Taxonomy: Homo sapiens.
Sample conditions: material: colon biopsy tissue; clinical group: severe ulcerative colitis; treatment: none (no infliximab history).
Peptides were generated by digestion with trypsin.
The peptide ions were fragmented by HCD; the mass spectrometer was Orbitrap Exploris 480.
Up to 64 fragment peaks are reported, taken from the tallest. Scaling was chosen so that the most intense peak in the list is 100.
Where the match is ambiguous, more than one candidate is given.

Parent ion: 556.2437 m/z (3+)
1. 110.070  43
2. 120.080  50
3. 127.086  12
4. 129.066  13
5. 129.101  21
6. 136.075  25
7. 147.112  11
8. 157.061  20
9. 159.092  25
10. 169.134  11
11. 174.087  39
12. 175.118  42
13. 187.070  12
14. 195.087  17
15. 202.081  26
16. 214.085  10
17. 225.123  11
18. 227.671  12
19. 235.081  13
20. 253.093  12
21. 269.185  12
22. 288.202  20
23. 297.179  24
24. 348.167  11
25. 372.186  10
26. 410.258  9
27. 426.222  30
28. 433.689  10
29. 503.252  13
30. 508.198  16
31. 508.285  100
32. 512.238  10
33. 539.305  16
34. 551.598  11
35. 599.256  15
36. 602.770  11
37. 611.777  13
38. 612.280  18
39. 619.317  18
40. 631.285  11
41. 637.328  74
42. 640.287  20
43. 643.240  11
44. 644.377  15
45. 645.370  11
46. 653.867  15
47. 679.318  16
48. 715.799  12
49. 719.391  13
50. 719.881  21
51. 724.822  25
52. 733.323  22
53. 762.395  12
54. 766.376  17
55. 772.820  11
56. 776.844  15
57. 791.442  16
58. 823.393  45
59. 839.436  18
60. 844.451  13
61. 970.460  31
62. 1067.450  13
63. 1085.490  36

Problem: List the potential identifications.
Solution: NSWGHN[Deamidated]FGEEGYIR
Conf.: 0.99

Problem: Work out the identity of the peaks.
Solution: 110.070 H immonium | 120.080 F immonium | 136.075 Y immonium | 159.092 W immonium | 174.087 a2 | 175.118 y1 | 187.070 internal-GE | 195.087 internal-GH | 202.081 b2 | 253.093 internal-HN[Deamidated] | 288.202 y2 | 508.285 y4 | 602.770 y10-H2O^2 | 611.777 y10^2 | 612.280 y10^2 isotope | 619.317 y5-H2O | 631.285 y11-H2O^2 | 637.328 y5 | 640.287 y11^2 | 733.323 y12^2 | 766.376 y6 | 776.844 y13^2 | 823.393 y7 | 970.460 y8 | 1085.490 y9

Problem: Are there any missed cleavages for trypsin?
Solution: Zero.